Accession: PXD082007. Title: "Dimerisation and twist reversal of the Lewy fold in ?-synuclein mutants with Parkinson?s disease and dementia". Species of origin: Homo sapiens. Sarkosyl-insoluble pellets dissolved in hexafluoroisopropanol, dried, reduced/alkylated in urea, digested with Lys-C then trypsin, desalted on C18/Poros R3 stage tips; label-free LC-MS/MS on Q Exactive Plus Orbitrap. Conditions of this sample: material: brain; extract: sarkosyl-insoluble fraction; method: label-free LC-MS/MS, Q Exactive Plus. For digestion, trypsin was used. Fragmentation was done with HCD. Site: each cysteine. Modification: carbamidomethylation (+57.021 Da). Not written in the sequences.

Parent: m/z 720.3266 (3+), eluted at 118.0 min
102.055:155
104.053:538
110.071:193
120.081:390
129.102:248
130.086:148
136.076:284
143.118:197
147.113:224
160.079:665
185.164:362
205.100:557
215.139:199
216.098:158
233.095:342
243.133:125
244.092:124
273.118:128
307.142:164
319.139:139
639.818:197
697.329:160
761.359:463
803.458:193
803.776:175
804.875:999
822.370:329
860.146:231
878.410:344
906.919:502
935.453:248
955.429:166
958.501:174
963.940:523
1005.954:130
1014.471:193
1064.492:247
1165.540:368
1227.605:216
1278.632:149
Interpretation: MTNGFSGADLTEICQRACK
Confidence: 99%
PTMs: only the fixed ones
Molecular formula: C87H143N27O31S3
Monoisotopic mass: 2157.9605 Da
Mass error: -1.2 ppm
Explained intensity: 76%
Bond coverage: 14 of 18
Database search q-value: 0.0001
Protein: Transitional endoplasmic reticulum ATPase (VCP, P55072)
Residues: 678-696
Species: Homo sapiens
Assignments:
147.113	y1+
307.142	y2+
822.370	y6+
935.453	y7+
1064.492	y8+
1165.540	y9+
1278.632	y10+
639.818	y10++
697.329	y11++
761.359	y13++
804.875	y14++
878.410	y15++
906.919	y16++
963.940	y17++
1014.471	y18++
233.095	b2+
129.102	y1-H2O+
130.086	y1-NH3+
955.429	y17-NH3++
1005.954	y18-NH3++
205.100	a2+
319.139	a3+
215.139	int. LT
216.098	int. TN
243.133	int. EI
244.092	int. GAD
273.118	int. TNG
102.055	Imm-E
104.053	Imm-M
120.081	Imm-F